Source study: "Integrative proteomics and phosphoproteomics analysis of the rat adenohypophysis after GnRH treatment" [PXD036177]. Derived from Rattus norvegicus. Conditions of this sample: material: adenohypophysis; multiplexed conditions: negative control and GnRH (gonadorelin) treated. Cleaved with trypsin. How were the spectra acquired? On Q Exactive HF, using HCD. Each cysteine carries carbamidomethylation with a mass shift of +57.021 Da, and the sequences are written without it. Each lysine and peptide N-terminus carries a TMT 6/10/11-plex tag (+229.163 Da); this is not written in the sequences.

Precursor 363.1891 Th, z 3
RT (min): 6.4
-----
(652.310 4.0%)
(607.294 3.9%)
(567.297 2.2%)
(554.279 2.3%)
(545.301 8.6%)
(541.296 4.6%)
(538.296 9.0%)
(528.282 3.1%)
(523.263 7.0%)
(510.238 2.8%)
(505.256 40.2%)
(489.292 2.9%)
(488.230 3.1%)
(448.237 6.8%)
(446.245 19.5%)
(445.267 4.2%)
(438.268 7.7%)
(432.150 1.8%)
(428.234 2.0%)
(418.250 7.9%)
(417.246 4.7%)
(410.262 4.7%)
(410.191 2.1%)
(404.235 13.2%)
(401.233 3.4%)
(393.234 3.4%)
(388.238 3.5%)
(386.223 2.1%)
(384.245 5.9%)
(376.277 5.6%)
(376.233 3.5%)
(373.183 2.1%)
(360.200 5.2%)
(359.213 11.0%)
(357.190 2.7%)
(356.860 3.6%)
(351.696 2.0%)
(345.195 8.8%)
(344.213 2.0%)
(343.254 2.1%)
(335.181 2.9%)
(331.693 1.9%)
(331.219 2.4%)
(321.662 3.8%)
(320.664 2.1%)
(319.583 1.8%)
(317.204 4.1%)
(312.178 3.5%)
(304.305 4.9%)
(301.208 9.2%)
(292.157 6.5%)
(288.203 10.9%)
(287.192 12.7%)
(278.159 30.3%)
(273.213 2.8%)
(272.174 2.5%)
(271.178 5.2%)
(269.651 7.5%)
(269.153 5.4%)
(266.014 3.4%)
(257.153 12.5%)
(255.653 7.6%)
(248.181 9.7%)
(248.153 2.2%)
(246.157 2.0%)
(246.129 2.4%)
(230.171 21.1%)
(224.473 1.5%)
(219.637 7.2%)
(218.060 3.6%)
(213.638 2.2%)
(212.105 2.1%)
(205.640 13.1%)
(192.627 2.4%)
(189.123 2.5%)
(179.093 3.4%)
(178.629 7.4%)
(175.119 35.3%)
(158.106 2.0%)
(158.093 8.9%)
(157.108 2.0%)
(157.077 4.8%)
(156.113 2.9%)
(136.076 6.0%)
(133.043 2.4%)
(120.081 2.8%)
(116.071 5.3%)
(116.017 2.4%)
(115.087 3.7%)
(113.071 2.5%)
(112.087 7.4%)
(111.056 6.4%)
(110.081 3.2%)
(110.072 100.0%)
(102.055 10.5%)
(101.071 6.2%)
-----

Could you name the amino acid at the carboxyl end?
That is arginine (R).

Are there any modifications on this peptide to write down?
None to report.

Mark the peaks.
175.119 [y1]; 288.203 [y2]; 448.237 [y3]; 505.256 [y4]; 321.662 [y5²⁺]; 359.213 [b1]; 446.245 [b2]; 292.157 [b3²⁺]; 320.664 [b4²⁺]; 157.108 [y1-H2O]; 158.093 [y1-NH3]; 271.178 [y2-NH3]; 488.230 [y4-NH3]; 428.234 [b2-H2O]; 331.219 [a1]; 418.250 [a2]; 357.190 [p-H2O³⁺]; 102.055 [imm(E)]; 110.072 [imm(H)]; 112.087 [imm(R-NH3)]; 133.043 [imm(C(cam))]; 230.171 [whole tag]

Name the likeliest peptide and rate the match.
ESHGCIR
Conf.: 99%
Not ruled out: none in contention

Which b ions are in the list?
b1, b2, b3 and b4.

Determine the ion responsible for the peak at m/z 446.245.
For m/z 446.245, the assignment is b2: the first 2 residues (ES), charge 1+.